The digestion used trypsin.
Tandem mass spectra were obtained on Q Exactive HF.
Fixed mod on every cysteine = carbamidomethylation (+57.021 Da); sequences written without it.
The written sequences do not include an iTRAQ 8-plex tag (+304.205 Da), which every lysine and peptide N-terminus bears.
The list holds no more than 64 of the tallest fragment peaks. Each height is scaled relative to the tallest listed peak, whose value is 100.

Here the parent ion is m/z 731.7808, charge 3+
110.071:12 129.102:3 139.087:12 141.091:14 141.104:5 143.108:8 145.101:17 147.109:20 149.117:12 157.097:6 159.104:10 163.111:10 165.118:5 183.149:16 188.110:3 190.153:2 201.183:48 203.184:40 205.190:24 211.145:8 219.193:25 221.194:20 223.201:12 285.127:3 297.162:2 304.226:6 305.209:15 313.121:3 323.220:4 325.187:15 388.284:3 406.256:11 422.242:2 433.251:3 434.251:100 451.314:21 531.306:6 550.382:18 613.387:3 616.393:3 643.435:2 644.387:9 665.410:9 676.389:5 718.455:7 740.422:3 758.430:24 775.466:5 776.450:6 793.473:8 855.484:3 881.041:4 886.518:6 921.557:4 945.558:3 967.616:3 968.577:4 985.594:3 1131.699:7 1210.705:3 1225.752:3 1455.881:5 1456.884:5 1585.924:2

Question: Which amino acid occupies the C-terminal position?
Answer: K = lysine.

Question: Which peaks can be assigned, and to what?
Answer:
y1	451.314
y2	550.382
y3	665.410
y4	793.473
y5	1225.752
y5^2	613.387
y7^2	718.455
y8^2	775.466
b1	434.251
b2	531.306
b3	644.387
b4	758.430
b5	855.484
b6	968.577
y4-17	776.450
b4-18	740.422
a1	406.256
a3	616.393
int PLN	325.187
int KQD	676.389
int PIKQD	886.518
int PLNPIK	967.616
int PIKQDV	985.594
intact tag	305.209

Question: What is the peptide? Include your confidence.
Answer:
  EPLNPIKQDVK (0.99)

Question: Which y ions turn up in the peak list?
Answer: y1, y2, y3, y4, y5, y7 and y8.

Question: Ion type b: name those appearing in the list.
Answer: b1, b2, b3, b4, b5 and b6.

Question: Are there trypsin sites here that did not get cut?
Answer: Cleavage did not occur after K7; the total is 1.